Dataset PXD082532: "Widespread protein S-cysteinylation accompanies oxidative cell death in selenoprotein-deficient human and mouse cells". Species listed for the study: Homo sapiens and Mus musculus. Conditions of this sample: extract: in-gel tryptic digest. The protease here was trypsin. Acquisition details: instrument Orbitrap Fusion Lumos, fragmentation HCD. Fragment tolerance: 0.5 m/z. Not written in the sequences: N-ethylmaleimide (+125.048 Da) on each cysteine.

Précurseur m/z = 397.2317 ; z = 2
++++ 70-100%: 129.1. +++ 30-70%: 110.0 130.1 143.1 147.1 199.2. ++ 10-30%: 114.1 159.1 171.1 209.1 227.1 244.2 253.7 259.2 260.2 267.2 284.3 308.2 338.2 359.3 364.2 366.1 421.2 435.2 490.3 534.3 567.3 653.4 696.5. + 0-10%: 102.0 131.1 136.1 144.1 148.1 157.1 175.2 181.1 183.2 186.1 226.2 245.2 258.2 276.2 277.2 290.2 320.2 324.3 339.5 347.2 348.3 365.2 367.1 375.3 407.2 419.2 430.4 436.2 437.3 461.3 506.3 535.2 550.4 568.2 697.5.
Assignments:
- 110.0: imm H
- 129.1: y1-18
- 147.1: y1
- 199.2: a2
- 226.2: y2-18
- 227.1: b2 or y2-17
- 244.2: y2
- 284.3: y5^2+
- 347.2: b3-17
- 359.3: y3
- 364.2: b3
- 430.4: y4
- 435.2: b4
- 436.2: b4 13C
- 567.3: y5
- 568.2: y5 13C
Top candidate: LIHADPK (high, 98%)
Modifications: none | Calculated mass: 792.4494 Da | Matched intensity: 40% | Backbone bonds with an ion: 5 of 6 | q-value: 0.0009 | Measured neutral mass: 792.449 Da